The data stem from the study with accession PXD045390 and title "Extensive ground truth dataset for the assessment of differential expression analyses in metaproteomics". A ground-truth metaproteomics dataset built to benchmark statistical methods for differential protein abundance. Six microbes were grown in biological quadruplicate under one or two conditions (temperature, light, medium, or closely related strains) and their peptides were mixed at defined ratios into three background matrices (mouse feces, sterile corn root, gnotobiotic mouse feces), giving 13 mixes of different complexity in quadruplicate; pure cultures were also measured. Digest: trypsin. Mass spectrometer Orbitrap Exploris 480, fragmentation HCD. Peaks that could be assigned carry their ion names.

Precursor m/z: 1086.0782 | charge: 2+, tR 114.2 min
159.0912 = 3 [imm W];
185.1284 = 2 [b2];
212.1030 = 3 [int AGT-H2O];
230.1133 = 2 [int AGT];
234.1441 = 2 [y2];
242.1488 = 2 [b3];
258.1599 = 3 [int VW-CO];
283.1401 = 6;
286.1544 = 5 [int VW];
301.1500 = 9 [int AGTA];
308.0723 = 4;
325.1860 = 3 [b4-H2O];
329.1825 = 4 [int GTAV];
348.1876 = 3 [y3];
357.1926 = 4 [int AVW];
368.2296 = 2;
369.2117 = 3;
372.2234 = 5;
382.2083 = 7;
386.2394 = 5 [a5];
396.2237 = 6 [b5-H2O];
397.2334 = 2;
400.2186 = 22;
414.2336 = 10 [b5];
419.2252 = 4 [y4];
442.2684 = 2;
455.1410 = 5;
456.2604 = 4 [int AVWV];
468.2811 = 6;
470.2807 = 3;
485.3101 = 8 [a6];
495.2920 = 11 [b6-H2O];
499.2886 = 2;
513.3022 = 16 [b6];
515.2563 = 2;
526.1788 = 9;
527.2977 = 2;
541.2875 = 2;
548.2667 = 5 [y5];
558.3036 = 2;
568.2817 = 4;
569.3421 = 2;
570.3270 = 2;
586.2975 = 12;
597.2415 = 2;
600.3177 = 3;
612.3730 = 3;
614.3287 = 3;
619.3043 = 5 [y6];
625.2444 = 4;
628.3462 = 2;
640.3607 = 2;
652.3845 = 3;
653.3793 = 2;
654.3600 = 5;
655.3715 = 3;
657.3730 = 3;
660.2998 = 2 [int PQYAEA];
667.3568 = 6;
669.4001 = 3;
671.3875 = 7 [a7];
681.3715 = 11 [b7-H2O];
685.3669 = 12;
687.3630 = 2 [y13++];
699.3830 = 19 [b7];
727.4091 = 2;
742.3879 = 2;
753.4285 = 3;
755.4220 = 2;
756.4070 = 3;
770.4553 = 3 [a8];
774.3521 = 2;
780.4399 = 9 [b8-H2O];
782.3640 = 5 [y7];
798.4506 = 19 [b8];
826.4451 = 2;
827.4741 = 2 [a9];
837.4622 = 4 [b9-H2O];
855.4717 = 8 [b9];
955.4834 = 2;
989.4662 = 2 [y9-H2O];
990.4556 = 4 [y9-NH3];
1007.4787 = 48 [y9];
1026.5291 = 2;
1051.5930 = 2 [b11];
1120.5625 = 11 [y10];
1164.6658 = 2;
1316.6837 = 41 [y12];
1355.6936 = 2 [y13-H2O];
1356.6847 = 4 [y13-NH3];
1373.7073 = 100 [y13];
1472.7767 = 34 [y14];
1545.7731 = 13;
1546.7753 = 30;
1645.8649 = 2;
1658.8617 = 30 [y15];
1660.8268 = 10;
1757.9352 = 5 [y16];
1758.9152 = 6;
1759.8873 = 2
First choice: IAGTAVWVGPVLPQYAEANSK, secure, 99%
PTMs: none; Formula: C100H155N25O29; Calculated mass: 2170.1423 Da; Error: -0.2 ppm; Matched intensity: 67%
Probable second peptide in the scan: M[+15.9949]C[+57.0215]FAVPC[+57.0215]EEYVVNPVLAR, 2+, precursor 1085.51. Ions: b2 308.07, b3 455.14, b4 526.18, b5 625.24, y6 669.40, y13 1545.77